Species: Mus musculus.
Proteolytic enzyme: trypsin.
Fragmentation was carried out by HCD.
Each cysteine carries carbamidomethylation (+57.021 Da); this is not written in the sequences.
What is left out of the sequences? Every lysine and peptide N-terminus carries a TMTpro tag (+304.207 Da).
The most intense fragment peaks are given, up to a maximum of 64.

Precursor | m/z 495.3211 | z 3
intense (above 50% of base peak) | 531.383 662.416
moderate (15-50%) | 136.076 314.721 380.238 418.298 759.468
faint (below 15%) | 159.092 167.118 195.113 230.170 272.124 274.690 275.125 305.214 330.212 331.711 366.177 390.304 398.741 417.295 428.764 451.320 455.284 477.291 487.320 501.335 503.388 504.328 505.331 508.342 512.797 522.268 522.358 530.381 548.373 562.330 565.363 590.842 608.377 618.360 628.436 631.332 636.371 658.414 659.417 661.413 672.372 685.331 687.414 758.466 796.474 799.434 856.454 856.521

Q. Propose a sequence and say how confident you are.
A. LLPPPPGGK (confidence 99%)

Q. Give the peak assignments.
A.
| m/z | ion |
|---|---|
| 451.320 | y1 |
| 508.342 | y2 |
| 565.363 | y3 |
| 662.416 | y4 |
| 331.711 | y4^2 |
| 759.468 | y5 |
| 380.238 | y5^2 |
| 856.521 | y6 |
| 428.764 | y6^2 |
| 477.291 | y7^2 |
| 418.298 | b1 |
| 531.383 | b2 |
| 628.436 | b3 |
| 390.304 | a1 |
| 503.388 | a2 |
| 167.118 | internal-PP-CO |
| 195.113 | internal-PP |
| 305.214 | cleaved tag |

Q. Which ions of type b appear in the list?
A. b1, b2 and b3.